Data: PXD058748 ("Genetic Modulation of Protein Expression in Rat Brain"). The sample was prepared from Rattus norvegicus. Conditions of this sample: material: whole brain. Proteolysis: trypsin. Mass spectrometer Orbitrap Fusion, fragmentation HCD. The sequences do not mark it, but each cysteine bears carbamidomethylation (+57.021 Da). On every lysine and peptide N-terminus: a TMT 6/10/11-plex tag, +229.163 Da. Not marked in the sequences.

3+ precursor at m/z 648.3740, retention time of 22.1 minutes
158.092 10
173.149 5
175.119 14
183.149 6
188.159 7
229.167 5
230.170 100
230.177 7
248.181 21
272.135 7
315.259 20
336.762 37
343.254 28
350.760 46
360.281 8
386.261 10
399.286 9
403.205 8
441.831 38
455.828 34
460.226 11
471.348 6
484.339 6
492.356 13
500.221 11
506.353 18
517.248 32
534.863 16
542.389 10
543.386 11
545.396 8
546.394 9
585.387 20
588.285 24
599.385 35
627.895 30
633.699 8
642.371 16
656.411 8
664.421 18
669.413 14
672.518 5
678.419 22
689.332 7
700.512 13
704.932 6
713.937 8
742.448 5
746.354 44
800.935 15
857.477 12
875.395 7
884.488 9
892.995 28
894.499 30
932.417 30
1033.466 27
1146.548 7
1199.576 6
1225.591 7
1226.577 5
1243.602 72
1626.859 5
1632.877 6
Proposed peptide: LKPLTGEGTAGGGGGGR (secure)
PTMs: only the fixed ones | Calculated mass: 1942.1002 Da | Bond coverage: 13 of 16 | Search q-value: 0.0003 | Observed mass: 1942.100 Da
Peak assignments:
mz,ion
158.092,y1-17
175.119,y1
230.170,intact tag
272.135,y3-17
315.259,a1
343.254,b1
350.760,b2^2+
399.286,b3^2+
403.205,y5
455.828,b4^2+
460.226,y6
500.221,y7-17
506.353,b5^2+
517.248,y7
534.863,b6^2+
588.285,y8
599.385,b7^2+
627.895,b8^2+
642.371,p-18^3+
669.413,b9-18^2+
672.518,a2
678.419,b9^2+
689.332,y9
700.512,b2
704.932,b10-18^2+
713.937,b10^2+
742.448,b11^2+
746.354,y10
800.935,y16^2+
875.395,y11
932.417,y12
1033.466,y13
1146.548,y14
1225.591,y15-18
1226.577,y15-17
1243.602,y15